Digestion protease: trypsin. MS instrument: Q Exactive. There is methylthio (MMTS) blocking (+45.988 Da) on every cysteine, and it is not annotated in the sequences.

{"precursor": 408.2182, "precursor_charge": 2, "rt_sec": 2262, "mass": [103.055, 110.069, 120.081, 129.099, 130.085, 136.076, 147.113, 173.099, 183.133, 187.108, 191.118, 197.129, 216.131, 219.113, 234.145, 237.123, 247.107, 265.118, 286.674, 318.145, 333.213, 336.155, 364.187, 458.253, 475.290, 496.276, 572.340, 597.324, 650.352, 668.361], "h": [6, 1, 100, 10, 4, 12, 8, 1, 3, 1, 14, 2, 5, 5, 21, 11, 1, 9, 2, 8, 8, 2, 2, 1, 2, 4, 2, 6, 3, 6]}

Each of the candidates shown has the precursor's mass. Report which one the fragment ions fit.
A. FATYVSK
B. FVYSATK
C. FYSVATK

Answer: A, FATYVSK. Ion matches (b and y): 7 for A, 2 for B and 2 for C.

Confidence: almost certain, 99%
Peaks accounted for: {"147.113": "y1", "234.145": "y2", "333.213": "y3", "496.276": "y4", "597.324": "y5", "668.361": "y6", "219.113": "b2", "130.085": "y1-NH3", "216.131": "y2-H2O", "650.352": "y6-H2O", "191.118": "a2", "187.108": "int. VS", "237.123": "int. TY-CO", "247.107": "int. TY-H2O", "265.118": "int. TY", "318.145": "int. ATY-H2O", "336.155": "int. ATY", "364.187": "int. TYV", "120.081": "Imm-F", "136.076": "Imm-Y"}